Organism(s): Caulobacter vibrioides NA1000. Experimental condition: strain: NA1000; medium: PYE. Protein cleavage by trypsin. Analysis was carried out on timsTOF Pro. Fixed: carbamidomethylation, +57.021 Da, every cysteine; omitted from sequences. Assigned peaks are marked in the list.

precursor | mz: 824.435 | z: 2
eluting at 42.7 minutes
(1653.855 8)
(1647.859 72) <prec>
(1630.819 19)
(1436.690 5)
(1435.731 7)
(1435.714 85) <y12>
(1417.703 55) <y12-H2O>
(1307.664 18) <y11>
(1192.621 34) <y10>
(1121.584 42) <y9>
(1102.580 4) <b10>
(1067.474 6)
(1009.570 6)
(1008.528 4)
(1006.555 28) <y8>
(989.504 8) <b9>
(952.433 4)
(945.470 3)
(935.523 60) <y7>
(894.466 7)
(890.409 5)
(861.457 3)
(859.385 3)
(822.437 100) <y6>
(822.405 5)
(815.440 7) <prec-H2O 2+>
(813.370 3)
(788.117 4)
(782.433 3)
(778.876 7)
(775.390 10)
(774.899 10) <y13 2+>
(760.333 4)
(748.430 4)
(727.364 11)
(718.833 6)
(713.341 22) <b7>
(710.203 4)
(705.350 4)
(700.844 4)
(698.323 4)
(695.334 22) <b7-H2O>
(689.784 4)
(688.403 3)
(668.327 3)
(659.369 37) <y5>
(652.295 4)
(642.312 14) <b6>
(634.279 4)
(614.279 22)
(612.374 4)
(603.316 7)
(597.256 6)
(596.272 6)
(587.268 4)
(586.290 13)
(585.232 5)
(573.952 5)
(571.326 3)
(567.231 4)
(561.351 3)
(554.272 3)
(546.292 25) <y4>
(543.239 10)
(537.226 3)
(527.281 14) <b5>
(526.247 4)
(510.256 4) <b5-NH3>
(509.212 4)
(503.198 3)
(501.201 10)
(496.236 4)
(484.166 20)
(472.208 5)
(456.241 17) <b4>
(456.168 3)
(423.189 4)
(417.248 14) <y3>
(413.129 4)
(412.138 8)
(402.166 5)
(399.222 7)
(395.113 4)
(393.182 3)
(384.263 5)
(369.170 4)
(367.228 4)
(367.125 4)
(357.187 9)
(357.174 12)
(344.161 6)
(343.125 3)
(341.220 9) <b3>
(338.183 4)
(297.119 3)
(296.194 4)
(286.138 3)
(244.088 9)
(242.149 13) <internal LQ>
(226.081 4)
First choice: VLQDADAIYLEEIR (0.99)
Mods: none
Elemental formula: C73H118N18O25
Monoisotopic mass: 1646.8516 Da
Matched intensity: 62%
Backbone bonds with an ion: 11 of 13
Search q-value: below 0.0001
Protein: GMP synthase [glutamine-hydrolyzing] (guaA, B8GVI7)
Protein positions: 418-431
Protein's organism: Caulobacter vibrioides
Stretches of unproven order: E12-R14